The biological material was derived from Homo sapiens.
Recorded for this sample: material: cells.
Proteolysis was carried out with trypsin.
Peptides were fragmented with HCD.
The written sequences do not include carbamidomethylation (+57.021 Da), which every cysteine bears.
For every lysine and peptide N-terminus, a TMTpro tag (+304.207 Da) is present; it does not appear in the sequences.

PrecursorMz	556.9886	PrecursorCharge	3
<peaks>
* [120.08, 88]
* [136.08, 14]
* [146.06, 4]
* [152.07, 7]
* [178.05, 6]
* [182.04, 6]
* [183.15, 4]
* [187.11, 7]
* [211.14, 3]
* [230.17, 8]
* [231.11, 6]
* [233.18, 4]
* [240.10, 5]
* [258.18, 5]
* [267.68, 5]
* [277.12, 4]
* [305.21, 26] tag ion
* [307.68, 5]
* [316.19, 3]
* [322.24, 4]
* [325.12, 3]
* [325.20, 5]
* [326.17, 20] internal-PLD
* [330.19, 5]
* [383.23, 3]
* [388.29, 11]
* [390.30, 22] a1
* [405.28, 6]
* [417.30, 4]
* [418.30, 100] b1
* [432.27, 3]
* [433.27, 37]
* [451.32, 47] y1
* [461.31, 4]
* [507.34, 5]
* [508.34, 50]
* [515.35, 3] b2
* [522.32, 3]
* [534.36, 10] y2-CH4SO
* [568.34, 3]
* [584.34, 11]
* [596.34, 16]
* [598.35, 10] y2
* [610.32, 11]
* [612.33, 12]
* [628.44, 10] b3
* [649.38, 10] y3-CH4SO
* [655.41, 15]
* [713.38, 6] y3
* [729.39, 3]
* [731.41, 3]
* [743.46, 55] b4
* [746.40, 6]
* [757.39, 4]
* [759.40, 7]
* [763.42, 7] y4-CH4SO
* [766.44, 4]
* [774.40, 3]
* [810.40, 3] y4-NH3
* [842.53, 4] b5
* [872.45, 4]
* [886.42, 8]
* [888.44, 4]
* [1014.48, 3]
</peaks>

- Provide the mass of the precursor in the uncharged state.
  1667.944 Da, i.e. (m/z − 1.00728) × 3.

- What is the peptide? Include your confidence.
  IPLDVNDM[Oxidation]K (near certain, 99%)

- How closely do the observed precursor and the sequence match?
  We calculate m/z 556.9877, so the error is +1.6 ppm.

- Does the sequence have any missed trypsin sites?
  No.